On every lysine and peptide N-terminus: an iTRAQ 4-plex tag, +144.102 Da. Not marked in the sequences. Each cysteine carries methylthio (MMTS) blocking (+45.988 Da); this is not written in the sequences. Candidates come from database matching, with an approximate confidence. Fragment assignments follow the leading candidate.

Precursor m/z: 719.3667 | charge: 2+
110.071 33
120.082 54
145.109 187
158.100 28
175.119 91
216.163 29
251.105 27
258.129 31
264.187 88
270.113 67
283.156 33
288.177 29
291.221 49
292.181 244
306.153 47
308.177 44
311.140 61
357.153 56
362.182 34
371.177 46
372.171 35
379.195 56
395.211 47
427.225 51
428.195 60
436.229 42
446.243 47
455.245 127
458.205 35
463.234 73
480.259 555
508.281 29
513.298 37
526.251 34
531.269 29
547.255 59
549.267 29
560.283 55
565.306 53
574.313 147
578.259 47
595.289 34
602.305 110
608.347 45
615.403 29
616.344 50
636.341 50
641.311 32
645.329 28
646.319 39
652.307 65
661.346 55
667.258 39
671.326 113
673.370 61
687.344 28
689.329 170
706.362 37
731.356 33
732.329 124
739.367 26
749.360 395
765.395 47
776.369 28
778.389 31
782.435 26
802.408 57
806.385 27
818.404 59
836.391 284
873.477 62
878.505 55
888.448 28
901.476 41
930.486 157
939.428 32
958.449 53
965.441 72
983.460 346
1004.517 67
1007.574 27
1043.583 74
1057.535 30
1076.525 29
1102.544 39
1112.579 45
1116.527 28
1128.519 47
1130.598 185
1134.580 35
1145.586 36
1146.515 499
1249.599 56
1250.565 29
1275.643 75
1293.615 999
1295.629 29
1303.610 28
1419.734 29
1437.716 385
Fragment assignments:
- 175.119: y1 +R
- 560.283: y4 +WAQ
- 673.370: y5 +L
- 802.408: y6 +E
- 930.486: y8 +GA
- 1043.583: y9 +L
- 1130.598: y10 +S
- 308.177: b1 +Y
- 395.211: b2 +S
- 508.281: b3 +L
- 565.306: b4 +G
- 636.341: b5 +A
- 765.395: b6 +E
- 1112.579: y10-H2O
- 145.109: tag ion
ID: YSLGAELWAQR
Chance of being right: 0.90
Competing matches: none
Elemental formula: C63[13C]3H100N17[15N]O18; Theoretical neutral mass: 1436.7534 Da; Precursor mass error: -24.0 ppm; Intensity explained: 14%; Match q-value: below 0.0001; Source protein: 3-isopropylmalate dehydrogenase (leuB, B7J4T5); Residues: 305-315; Taxon: Acidithiobacillus ferrooxidans

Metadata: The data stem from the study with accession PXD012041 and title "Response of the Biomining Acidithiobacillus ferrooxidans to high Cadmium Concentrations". The sample was sourced from Acidithiobacillus ferrooxidans ATCC 53993. Sample conditions: strain: ATCC 53993; material: cells; itraq mix: control (114), adapted to 100 mM CdSO4 (115), 60 min shock in 75 mM CdSO4 (116). The digest was prepared with trypsin. Recorded on TripleTOF 5600.